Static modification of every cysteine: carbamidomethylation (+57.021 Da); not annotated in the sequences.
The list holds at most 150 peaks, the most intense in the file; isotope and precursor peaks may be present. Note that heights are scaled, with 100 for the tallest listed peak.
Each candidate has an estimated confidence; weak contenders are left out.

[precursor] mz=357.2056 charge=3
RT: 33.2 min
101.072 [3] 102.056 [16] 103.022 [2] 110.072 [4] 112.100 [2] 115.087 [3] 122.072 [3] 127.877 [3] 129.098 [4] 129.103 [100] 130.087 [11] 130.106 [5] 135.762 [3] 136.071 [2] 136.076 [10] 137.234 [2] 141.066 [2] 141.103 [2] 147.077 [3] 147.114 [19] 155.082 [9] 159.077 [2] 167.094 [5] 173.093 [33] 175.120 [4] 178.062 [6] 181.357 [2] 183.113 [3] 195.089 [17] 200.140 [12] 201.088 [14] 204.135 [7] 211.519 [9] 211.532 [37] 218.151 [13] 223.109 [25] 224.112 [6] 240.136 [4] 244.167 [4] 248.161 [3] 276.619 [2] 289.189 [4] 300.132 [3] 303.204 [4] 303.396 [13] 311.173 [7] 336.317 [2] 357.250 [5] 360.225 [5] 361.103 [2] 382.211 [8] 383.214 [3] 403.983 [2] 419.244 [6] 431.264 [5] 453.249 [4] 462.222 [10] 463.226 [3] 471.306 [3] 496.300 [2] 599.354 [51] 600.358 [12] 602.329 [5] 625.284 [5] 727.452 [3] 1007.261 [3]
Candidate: AEAAKPAAAAAK - near certain
Calculated monoisotopic mass: 1068.5928 Da | Precursor mass error: +2.1 ppm | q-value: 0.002 | Measured neutral mass: 1068.595 Da
Assignments: Imm-E (102.056), y1-H2O (129.103), y1-NH3 (130.087), y1-H2O M+1 (130.106), y1 (147.114), a2 (173.093), y2-H2O (200.140), b2 (201.088), y2 (218.151), PAA internal (240.136), y3 (289.189), b7-H2O²⁺ (311.173), y4 (360.225), b9-H2O²⁺ (382.211), y5 (431.264), b5-H2O (453.249), y7 (599.354), y7 M+1 (600.358), y8 (727.452)

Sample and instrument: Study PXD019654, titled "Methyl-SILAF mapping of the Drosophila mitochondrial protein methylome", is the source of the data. The sample originates from Drosophila melanogaster. Digested with trypsin. The spectra were recorded with HCD fragmentation.